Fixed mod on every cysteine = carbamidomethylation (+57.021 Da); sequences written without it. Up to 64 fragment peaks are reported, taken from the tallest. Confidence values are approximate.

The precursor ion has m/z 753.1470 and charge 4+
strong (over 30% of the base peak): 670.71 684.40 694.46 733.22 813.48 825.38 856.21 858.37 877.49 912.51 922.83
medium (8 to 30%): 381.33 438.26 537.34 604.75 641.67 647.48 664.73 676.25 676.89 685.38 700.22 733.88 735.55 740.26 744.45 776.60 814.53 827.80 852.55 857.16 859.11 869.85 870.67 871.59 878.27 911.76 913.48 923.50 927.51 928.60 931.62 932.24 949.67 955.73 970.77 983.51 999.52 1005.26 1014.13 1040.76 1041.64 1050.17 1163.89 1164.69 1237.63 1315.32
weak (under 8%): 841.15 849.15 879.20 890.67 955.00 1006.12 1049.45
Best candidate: ILGCIAGAAGDLLDKLETQSAVEFVGYAK
Assignment confidence: secure, 99%
Mods: only the fixed ones; Precursor mass error: +2.0 ppm; Matched intensity: 36%; Bond coverage: 12 of 28; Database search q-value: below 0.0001; Source protein: Uncharacterized protein (A0A8W8M9W7); Organism: Magallana gigas; Observed mass: 3008.559 Da; Residues whose order the peaks leave open: I1-D11, L13-D14, K15-E17, T18-Q19, Y27-K29
Identified fragments: 381.33 -> y3 | 438.26 -> y4 | 537.34 -> y5 | 684.40 -> y6 | 813.48 -> y7 | 912.51 -> y8 | 983.51 -> y9 | 949.67 -> y17 2+ | 999.52 -> b11 | 670.71 -> b14 2+ | 856.21 -> b17 2+ | 970.77 -> b19 2+ | 1014.13 -> b20 2+ | 1049.45 -> b21 2+ | 1163.89 -> b23 2+ | 1237.63 -> b24 2+ | 1315.32 -> b26 2+ | 1005.26 -> b20-H2O 2+ | 1040.76 -> b21-H2O 2+ | 814.53 -> y7 isotope | 913.48 -> y8 isotope

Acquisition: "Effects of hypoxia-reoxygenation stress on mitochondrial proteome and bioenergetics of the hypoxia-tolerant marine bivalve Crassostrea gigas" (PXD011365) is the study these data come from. Sample species: Magallana gigas. Sample conditions: material: gill mitochondria; extract: phosphoprotein-enriched mitochondrial proteins. Proteins were cut into peptides with trypsin. Fragment masses are of low resolution, good to about 0.5 m/z.